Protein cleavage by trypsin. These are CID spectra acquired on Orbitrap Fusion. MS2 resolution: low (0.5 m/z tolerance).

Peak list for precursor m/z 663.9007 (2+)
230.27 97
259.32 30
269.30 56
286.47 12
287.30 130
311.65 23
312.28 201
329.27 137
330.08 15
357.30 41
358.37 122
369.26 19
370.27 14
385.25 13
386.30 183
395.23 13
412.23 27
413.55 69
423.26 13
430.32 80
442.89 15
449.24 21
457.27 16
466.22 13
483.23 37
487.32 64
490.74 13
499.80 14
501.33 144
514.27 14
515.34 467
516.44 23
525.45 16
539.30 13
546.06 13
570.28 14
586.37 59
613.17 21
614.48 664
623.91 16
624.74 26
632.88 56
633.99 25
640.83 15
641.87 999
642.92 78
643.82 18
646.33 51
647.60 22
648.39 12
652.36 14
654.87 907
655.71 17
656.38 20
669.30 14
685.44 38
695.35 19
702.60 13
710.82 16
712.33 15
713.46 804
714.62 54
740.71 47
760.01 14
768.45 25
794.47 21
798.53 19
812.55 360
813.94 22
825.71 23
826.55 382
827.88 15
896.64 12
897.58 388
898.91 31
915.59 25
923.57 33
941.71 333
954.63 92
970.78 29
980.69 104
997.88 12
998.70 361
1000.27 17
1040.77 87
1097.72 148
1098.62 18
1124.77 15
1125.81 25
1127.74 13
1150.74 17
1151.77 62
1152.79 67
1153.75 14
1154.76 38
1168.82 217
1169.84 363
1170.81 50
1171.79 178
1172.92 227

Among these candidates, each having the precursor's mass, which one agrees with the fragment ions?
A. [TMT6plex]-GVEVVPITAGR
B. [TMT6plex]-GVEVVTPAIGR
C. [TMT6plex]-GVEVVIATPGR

C = [TMT6plex]-GVEVVIATPGR.

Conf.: 0.99
Fragment ions:
* 654.87 = p-H2O²⁺
* 713.46 = y7
* 614.48 = y6 or b4
* 515.34 = b3
* 897.58 = b7
* 826.55 = b6
* 998.70 = b8
* 812.55 = y8
* 941.71 = y9
* 312.28 = y3-NH3
* 386.30 = b2
* 501.33 = y5
* 329.27 = y3
* 287.30 = b1
* 358.37 = a2
* 980.69 = b8-H2O
* 1040.77 = y10
* 430.32 = y4
* 1152.79 = b10
* 487.32 = a3
* 586.37 = a4
* 714.62 = y7 M+1
* 357.30 = y7²⁺
* 483.23 = y5-H2O
* 923.57 = y9-H2O
* 259.32 = a1
* 412.23 = y4-H2O
* 516.44 = b3 M+1
* 794.47 = y8-H2O
* 1153.75 = b10 M+1